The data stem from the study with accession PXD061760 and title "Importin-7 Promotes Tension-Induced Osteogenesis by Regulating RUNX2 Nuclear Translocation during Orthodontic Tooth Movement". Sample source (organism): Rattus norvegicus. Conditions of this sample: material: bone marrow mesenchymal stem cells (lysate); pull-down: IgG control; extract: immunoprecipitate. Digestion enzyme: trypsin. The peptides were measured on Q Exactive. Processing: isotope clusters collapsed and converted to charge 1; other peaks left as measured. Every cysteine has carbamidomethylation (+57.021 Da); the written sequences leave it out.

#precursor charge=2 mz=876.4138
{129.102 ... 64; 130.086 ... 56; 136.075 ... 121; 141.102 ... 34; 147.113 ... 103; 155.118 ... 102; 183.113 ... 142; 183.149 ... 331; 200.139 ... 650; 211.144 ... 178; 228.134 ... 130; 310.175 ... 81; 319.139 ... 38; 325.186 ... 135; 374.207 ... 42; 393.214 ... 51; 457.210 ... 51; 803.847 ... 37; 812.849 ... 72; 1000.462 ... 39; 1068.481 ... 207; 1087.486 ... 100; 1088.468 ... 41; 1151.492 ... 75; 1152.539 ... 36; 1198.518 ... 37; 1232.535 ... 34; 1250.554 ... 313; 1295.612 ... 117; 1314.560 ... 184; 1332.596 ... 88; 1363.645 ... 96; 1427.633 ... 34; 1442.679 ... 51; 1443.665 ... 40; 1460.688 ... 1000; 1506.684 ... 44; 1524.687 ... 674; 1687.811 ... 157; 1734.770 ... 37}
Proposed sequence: NLPIYSEEIVDM(ox)YK with a sodium ion in place of a proton (+21.982 Da); the site is not settled - probable
From protein: Myosin-9 (Myh9, Q62812)
Organism: Rattus norvegicus
Interpreted peaks:
- y1-H2O, 129.102
- y1-NH3, 130.086
- Imm-Y, 136.075
- y1, 147.113
- int(LP-CO), 183.149
- a2, 200.139
- int(LP), 211.144
- b2, 228.134
- y2, 310.175
- b3, 325.186
- int(PIY), 374.207
- y3-CH4SO, 393.214
- y3, 457.210
- y8-CH4SO, 1000.462
- y9-CH4SO, 1087.486
- y9, 1151.492
- y10-CH4SO, 1250.554
- b11, 1295.612
- y10, 1314.560
- y11-CH4SO, 1363.645
- y11, 1427.633
- y12-CH4SO, 1460.688
- y12-H2O, 1506.684
- y12, 1524.687